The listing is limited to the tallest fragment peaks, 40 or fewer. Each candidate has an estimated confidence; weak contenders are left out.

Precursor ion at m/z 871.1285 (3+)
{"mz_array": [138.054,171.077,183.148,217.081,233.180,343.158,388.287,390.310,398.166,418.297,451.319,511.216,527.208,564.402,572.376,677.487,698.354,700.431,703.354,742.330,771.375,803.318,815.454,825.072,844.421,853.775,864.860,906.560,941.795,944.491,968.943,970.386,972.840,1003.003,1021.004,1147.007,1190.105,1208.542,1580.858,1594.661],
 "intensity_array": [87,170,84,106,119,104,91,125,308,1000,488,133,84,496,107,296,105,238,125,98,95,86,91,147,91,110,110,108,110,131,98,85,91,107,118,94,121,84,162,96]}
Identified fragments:
451.319 y1 +K[+304.2071]
564.402 y2 +L
677.487 y3 +I
906.560 y5 +ND
1580.858 y12
418.297 b1 +[+304.2071]-L
572.376 b3 +PG
700.431 b4 +Q
815.454 b5 +D
944.491 b6 +E
217.081 internal ES
343.158 internal NDI
398.166 internal PGQD
527.208 internal PGQDE
Interpretation: [+304.2071]-LPGQDESTAGTSEQNDILK[+304.2071] (99%)
Formula: C98[13C]14H185N25[15N]4O41
Species: Homo sapiens
Neutral mass: 2610.364 Da
Residues whose order the peaks leave open: P2-G3, T8-Q14, N15-D16

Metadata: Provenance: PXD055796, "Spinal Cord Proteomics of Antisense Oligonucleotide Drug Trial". The biological material was derived from Homo sapiens. Sample details: run type: fraction series; material: spinal cord tissue; extract: high-pH reversed-phase peptide fraction; fraction: 60. Proteolysis was carried out with trypsin. The peptide ions were fragmented by HCD; the mass spectrometer was Orbitrap Astral.